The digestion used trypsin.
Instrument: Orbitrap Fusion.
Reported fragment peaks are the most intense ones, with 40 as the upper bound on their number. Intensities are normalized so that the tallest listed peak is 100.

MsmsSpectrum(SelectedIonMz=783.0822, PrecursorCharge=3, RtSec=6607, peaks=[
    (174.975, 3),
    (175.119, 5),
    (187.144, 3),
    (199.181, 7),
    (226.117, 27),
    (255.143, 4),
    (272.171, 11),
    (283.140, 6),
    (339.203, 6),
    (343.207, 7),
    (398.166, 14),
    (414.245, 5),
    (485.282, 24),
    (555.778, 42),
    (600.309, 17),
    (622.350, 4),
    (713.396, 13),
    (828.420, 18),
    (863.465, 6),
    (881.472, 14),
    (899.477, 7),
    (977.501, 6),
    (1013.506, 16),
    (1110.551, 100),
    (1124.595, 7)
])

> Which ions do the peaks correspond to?
1110.551  y_11+
555.778  y_11++
226.117  PQ internal
485.282  y_5+
828.420  y_8+
600.309  y_6+
1013.506  y_10+
881.472  b_10-H2O+
398.166  PGQD internal
713.396  y_7+
272.171  y_2+
343.207  y_3+
899.477  b_10+
1124.595  b_12+
283.140  PGQ internal
339.203  PQL internal
414.245  y_4+
175.119  y_1+
255.143  y_2-NH3+

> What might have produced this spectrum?
TGTSPLGLATPQLPGQDLDAAAPR
Confidence: 0.99
Other contenders: none

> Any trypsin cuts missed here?
No, none.

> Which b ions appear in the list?
b10 and b12.

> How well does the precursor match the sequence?
The error is +2.9 ppm relative to the theoretical m/z of 783.0799.

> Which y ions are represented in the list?
y1, y2, y3, y4, y5, y6, y7, y8, y10 and y11.